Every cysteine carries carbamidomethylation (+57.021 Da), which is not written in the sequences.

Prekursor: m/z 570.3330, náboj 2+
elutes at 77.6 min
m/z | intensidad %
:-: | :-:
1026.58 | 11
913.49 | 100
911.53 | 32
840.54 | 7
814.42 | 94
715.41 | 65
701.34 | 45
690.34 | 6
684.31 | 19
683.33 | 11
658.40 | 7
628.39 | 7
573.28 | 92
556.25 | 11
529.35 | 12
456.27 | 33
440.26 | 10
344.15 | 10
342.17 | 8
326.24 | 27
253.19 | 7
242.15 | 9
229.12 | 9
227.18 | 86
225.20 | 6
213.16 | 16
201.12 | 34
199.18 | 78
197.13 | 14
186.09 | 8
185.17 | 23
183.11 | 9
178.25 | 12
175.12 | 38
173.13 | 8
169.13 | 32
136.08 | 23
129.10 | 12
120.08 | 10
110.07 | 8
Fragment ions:
175.12: y(1)
185.17: int(LV-CO)
199.18: a(2)
213.16: int(LV)
227.18: b(2)
242.15: int(IQ)
326.24: b(3)
342.17: y(5)-H2O 2+
556.25: y(4)-NH3
573.28: y(4)
683.33: y(5)-H2O
684.31: y(5)-NH3
701.34: y(5)
814.42: y(6)
913.49: y(7)
1026.58: y(8)
Assignment: LLVIQPWDR
Assignment confidence: 99%
Chemical formula: C54H86N14O13
Monoisotopic mass: 1138.6499 Da
Precursor mass error: +1.4 ppm
Share of listed intensity explained: 64%
Order taken from the database: P6-D8

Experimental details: Organism: Moorella thermoacetica ATCC 39073. Sample details: strain: ATCC 39073. Protein digestion was performed with trypsin. Acquired on Orbitrap Fusion Lumos with HCD.